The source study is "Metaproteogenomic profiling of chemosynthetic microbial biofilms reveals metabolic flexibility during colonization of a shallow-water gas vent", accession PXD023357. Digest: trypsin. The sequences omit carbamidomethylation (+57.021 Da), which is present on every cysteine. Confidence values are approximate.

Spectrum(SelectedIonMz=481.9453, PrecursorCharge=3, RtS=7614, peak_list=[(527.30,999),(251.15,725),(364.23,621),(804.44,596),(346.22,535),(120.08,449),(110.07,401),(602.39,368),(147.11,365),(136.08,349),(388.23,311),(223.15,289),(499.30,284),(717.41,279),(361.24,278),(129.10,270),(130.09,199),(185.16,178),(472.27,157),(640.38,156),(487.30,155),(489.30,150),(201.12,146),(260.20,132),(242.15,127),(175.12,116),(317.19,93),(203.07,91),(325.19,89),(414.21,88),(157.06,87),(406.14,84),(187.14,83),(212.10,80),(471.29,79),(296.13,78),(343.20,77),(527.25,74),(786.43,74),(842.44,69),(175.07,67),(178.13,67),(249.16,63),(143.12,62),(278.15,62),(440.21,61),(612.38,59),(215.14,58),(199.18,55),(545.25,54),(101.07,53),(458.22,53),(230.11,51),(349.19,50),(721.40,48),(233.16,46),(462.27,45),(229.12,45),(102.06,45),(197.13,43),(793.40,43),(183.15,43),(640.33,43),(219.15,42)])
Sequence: HLLYISDLQTLK (confident, 99%)
PTMs: none; Chemical formula: C67H110N16O19; Theoretical neutral mass: 1442.8133 Da; Precursor mass error: +0.5 ppm; Bonds covered: 10 of 11; Residues whose order the peaks leave open: H1-L2
Marked peaks:
* 101.07 = immonium Q
* 110.07 = immonium H
* 129.10 = y1-H2O
* 130.09 = y1-NH3
* 136.08 = immonium Y
* 147.11 = y1
* 175.07 = int SD-CO
* 187.14 = int TL-CO
* 197.13 = int TL-H2O
* 201.12 = int IS
* 203.07 = int SD
* 212.10 = int QT-H2O
* 215.14 = int TL
* 223.15 = a2
* 229.12 = int DL
* 230.11 = int QT
* 242.15 = int LQ
* 251.15 = b2
* 260.20 = y2
* 325.19 = int LQT-H2O
* 343.20 = int LQT
* 346.22 = b3-H2O
* 361.24 = y3
* 364.23 = b3
* 458.22 = int DLQT
* 471.29 = y4-H2O
* 472.27 = y4-NH3
* 489.30 = y4
* 499.30 = a4
* 527.30 = b4
* 602.39 = y5
* 612.38 = a5
* 640.38 = b5
* 717.41 = y6
* 786.43 = y7-H2O
* 804.44 = y7
* 842.44 = b7